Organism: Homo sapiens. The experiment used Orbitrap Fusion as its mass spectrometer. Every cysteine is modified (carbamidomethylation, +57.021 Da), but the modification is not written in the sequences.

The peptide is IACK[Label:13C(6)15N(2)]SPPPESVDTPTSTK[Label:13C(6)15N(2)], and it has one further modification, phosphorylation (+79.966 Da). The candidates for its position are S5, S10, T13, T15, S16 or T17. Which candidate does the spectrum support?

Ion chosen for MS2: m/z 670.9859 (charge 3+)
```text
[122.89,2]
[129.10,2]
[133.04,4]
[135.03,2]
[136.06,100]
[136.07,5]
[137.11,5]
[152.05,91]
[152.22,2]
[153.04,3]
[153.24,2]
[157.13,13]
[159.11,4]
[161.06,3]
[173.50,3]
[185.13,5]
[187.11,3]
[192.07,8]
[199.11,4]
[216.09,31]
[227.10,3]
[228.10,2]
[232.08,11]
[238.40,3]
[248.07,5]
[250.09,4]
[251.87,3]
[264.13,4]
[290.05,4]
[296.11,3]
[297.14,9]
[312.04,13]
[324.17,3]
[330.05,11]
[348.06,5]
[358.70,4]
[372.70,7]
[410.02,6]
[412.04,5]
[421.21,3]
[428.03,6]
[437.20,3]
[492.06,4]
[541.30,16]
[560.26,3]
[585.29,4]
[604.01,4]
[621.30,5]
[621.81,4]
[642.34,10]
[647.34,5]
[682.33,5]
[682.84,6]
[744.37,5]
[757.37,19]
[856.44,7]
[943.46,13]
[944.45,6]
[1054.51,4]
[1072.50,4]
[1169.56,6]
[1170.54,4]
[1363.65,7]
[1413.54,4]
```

The modification resides on S5; written in full, IACK[Label:13C(6)15N(2)]S[Phospho]PPPESVDTPTSTK[Label:13C(6)15N(2)]. Supporting ion data: y9 at 943.46, y11 at 1169.56 and y13 at 1363.65. Fit: S5, not S10. y6 at 642.34, y7 at 757.37 and y9 at 943.46 can be explained by S5 but not by T13. When tested against y5 at 541.30, y7 at 757.37 and y9 at 943.46, the placement at S5 holds and the placement at T15 does not.

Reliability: 99%
Annotation:
133.04 → imm C(cam)
137.11 → y1-H2O
157.13 → a2
185.13 → b2
324.17 → b6-H3PO4²⁺
372.70 → b7-H3PO4²⁺
421.21 → internal PPPE
541.30 → y5
585.29 → y11²⁺
642.34 → y6
647.34 → b6-H3PO4
682.33 → y13²⁺
682.84 → y13²⁺ M+1
744.37 → b7-H3PO4
757.37 → y7
856.44 → y8
943.46 → y9
944.45 → y9 M+1
1054.51 → y10-H2O
1072.50 → y10
1169.56 → y11
1363.65 → y13